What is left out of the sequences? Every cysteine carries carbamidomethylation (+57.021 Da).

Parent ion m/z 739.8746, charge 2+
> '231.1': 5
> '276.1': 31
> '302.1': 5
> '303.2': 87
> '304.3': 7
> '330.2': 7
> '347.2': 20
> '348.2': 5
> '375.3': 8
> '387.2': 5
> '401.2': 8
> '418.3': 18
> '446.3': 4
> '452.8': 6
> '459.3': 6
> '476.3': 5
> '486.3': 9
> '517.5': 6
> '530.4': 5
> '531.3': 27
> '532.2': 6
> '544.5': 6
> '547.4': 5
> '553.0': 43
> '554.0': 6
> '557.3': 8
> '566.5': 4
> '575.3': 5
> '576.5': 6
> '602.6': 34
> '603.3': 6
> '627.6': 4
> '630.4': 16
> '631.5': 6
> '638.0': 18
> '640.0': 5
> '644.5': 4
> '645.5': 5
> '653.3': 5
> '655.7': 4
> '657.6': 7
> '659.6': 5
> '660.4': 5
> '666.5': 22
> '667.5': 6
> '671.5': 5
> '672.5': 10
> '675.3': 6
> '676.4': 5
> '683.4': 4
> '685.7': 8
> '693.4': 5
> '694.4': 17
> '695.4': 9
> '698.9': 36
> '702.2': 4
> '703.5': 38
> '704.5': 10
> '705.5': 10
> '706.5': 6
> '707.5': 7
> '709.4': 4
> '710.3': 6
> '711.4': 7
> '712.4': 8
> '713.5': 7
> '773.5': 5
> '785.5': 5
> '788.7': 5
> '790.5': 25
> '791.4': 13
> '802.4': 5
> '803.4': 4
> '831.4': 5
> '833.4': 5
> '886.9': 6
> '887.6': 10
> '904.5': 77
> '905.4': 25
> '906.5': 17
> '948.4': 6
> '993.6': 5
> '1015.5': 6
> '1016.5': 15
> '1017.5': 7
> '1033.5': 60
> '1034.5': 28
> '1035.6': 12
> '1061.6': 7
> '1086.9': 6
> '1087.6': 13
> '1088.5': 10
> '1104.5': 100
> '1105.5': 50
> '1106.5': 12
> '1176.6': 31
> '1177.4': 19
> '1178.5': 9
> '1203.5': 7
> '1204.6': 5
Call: FGAVAENCVLDKR (confidence 0.99)
Modified residues: only the fixed ones | Theoretical neutral mass: 1477.7347 Da | Bond coverage: 11 of 12 | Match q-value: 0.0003 | Stretches of unproven order: K12-R13
Assignments: [(276.1, "b3"), (303.2, "y2"), (347.2, "a4"), (375.3, "b4"), (401.2, "y3-NH3"), (418.3, "y3"), (446.3, "b5"), (531.3, "y4"), (532.2, "y4 isotope"), (553.0, "y9++"), (557.3, "b6-H2O"), (575.3, "b6"), (602.6, "y10++"), (630.4, "y5"), (631.5, "y5 isotope"), (638.0, "y11++"), (666.5, "y12++"), (773.5, "y6-NH3"), (790.5, "y6"), (791.4, "y6 isotope"), (831.4, "b8-H2O"), (904.5, "y7"), (905.4, "y7 isotope"), (948.4, "b9"), (1015.5, "y8-H2O"), (1016.5, "y8-NH3"), (1017.5, "y8-NH3 isotope"), (1033.5, "y8"), (1034.5, "y8 isotope"), (1061.6, "b10"), (1087.6, "y9-NH3"), (1088.5, "y9-NH3 isotope"), (1104.5, "y9"), (1105.5, "y9 isotope"), (1176.6, "b11"), (1177.4, "b11 isotope"), (1203.5, "y10"), (1204.6, "y10 isotope")]

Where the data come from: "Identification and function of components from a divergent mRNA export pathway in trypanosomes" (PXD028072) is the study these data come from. The sample was obtained from Trypanosoma cruzi Dm28c. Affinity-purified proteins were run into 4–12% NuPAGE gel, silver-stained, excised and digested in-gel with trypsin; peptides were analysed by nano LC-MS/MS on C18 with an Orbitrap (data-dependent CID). Recorded for this sample: strain: Dm28c; treatment: pull-down bait TcSub2. enzyme=trypsin. The spectra were recorded on LTQ Orbitrap XL ETD. Expect fragment mass errors of up to 0.5 m/z.